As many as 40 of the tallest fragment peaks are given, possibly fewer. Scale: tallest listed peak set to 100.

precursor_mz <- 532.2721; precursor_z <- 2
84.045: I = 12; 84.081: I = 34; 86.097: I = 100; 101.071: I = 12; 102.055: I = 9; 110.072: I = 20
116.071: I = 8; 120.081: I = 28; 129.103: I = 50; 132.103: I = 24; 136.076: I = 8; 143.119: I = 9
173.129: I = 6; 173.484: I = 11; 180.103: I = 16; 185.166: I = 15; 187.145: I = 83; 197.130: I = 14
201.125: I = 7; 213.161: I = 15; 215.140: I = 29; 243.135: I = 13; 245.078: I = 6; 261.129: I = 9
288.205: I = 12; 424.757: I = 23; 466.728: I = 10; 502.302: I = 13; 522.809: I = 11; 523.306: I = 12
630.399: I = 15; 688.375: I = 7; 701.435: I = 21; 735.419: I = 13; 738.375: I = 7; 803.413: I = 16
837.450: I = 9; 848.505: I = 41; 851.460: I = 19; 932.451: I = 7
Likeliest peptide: LM(ox)KDLADEL
Match probability: 0.99
Modifications: oxidation on M2
Calculated mass: 1062.5267 Da
Backbone bonds with an ion: 4 of 8
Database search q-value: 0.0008
Protein match: L-lactate dehydrogenase A chain (LDHA, P00338)
Location: 40-48
Protein's organism: Homo sapiens
Measured neutral mass: 1062.530 Da
Order not fixed by the main ion series: L1-M2, K3-A6
Assignments: 132.103 is y(1), 261.129 is b(2), 688.375 is b(6), 803.413 is b(7), 932.451 is b(8), 466.728 is b(8)^2+, 243.135 is y(2)-18, 197.130 is b(2)-64, 84.045 is imm(E-18), 84.081 is imm(K-17), 86.097 is imm(L/I), 102.055 is imm(E)

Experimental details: Sample from Homo sapiens. The sample: run type: fraction series; strain: SK-N-MC expressing HLA-A*02:01; material: cells; health: Ewing sarcoma; treatment: interferon gamma; dose: 100 IU/mL; time: 24 h; extract: HLA class I peptides (bb7.2 immunoprecipitation); fraction: 2. Protease treatment was omitted before the peptides were measured. MS2 spectra: HCD, acquired on Orbitrap Fusion.